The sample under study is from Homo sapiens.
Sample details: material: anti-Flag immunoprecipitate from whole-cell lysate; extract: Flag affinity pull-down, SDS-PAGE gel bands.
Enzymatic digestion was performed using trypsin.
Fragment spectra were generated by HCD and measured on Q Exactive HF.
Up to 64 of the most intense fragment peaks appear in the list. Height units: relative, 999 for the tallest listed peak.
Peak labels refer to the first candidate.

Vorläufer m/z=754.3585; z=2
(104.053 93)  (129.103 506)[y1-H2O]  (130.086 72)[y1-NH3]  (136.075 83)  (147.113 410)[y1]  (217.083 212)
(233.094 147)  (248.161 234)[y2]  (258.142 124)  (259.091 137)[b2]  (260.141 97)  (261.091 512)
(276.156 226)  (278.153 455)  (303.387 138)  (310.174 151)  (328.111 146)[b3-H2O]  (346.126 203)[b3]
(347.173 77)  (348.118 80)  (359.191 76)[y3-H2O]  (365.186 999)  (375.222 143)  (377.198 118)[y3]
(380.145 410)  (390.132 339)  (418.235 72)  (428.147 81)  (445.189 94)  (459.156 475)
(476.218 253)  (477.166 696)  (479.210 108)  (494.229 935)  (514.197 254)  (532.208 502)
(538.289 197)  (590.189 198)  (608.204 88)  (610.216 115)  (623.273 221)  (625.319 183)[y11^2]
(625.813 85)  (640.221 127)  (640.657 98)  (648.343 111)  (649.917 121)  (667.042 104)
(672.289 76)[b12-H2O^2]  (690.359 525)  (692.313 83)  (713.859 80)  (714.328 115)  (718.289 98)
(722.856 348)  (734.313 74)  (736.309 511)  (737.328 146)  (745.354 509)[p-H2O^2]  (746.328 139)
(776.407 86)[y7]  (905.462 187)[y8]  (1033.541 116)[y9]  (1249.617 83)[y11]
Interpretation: EESEKEQTAVETK
Conf.: 0.99
Alternative assignments: -
Modifications: none
Formula: C61H102N16O28
Theoretical neutral mass: 1506.7049 Da
Precursor error: -1.7 ppm
Explained intensity: 22%
From protein: E3 ubiquitin-protein ligase makorin-1 (MKRN1, Q9UHC7)
Location: 198-210
Protein's organism: Homo sapiens
Order taken from the database: Q7-V10